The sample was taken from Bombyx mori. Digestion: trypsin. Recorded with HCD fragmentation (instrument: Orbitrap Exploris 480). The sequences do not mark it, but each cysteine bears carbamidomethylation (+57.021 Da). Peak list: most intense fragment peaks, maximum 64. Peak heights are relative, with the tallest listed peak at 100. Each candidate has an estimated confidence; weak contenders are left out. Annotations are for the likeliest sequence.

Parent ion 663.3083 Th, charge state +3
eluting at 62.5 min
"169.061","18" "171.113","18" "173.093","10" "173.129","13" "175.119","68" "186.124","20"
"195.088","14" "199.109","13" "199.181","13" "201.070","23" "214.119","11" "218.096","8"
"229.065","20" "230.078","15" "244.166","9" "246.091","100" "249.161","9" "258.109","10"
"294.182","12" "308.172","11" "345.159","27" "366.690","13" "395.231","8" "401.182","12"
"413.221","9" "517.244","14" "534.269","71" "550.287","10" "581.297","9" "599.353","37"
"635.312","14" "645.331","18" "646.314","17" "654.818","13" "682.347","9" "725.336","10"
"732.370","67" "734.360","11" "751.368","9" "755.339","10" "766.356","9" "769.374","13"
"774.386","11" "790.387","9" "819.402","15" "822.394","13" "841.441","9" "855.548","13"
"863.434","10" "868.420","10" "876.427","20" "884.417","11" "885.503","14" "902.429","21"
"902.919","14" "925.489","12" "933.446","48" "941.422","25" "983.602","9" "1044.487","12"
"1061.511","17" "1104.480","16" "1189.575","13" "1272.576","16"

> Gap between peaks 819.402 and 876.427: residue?
The spacing comes out at 57.025. That corresponds to glycine (G), residue mass 57.021.

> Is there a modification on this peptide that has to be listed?
Yes - oxidation on M7.

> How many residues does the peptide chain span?
18 residues long.

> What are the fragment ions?
175.119 y1, 534.269 y4, 635.312 y5, 732.370 y6, 366.690 y6++, 819.402 y7, 876.427 y8, 933.446 y9, 1061.511 y10, 1189.575 y11, 822.394 y15++, 246.091 b2, 345.159 b3, 517.244 y4-NH3, 1044.487 y10-NH3, 790.387 y15-CH4SO++, 229.065 b2-NH3, 218.096 a2, 171.113 internal LG, 186.124 internal NV-CO, 195.088 internal GH, 199.109 internal PT, 214.119 internal NV, 308.172 internal LGH

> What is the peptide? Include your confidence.
1. MNVLGHM[Oxidation]QQGGSPTPFDR - 99%

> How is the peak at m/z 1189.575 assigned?
The ion observed at m/z 1189.575 is y11. It represents the last 11 residues (QQGGSPTPFDR), charge 1+.

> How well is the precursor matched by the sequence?
From the calculated m/z, 663.3086, an error of -0.5 ppm follows.